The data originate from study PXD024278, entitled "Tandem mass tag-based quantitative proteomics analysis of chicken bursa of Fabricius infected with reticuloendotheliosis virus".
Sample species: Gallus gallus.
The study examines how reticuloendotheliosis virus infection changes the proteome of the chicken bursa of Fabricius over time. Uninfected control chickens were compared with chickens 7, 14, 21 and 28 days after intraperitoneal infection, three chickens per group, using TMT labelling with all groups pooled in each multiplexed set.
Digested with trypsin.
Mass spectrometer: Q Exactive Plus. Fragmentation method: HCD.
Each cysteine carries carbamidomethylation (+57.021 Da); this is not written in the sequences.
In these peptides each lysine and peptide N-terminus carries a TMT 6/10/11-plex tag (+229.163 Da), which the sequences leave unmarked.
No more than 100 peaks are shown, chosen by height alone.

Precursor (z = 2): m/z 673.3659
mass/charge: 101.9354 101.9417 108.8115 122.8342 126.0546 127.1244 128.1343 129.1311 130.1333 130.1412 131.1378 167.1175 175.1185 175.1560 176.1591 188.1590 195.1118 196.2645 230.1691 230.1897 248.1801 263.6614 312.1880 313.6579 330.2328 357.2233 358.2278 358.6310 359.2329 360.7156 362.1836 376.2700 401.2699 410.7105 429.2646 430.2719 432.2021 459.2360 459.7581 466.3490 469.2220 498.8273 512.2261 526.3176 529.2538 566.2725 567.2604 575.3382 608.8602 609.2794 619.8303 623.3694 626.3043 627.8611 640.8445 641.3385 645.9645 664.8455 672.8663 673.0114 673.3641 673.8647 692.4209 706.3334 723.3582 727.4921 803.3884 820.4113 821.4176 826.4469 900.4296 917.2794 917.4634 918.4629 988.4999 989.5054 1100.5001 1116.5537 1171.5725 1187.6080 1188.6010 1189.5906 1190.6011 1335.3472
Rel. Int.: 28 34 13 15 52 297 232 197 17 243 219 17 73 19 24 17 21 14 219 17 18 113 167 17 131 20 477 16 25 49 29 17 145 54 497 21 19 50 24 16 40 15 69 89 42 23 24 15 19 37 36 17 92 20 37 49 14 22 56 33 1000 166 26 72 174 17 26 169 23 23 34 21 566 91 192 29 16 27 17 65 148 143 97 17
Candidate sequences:
1) QAPPPPPPCR [99%]
Modifications: only the fixed ones | Elemental formula: C57[13C]4H97N16[15N]O15S | Theoretical neutral mass: 1344.7175 Da | Precursor error: -0.2 ppm | Intensity explained: 78% | Backbone bonds with an ion: 8 of 9 | Order not fixed by the main ion series: P8-C9
Assignments: 127.1244 tag reporter; 128.1343 tag reporter; 129.1311 tag reporter; 130.1333 tag reporter; 130.1412 tag reporter; 131.1378 tag reporter; 167.1175 int PP-CO; 175.1185 y1; 195.1118 int PP; 230.1691 intact tag; 313.6579 y5(2+); 330.2328 a1; 358.2278 b1; 359.2329 b1 13C; 362.1836 y6(2+); 401.2699 a2; 410.7105 y7(2+); 429.2646 b2; 430.2719 b2 13C; 432.2021 y3; 459.2360 y8(2+); 512.2261 y4-NH3; 526.3176 b3; 529.2538 y4; 609.2794 y5-NH3; 623.3694 b4; 626.3043 y5; 664.8455 parent-NH3(2+); 673.3641 parent(2+); 673.8647 parent(2+) 13C; 706.3334 y6-NH3; 723.3582 y6; 803.3884 y7-NH3; 820.4113 y7; 821.4176 y7 13C; 900.4296 y8-NH3; 917.4634 y8; 918.4629 y8 13C; 988.4999 y9; 989.5054 y9 13C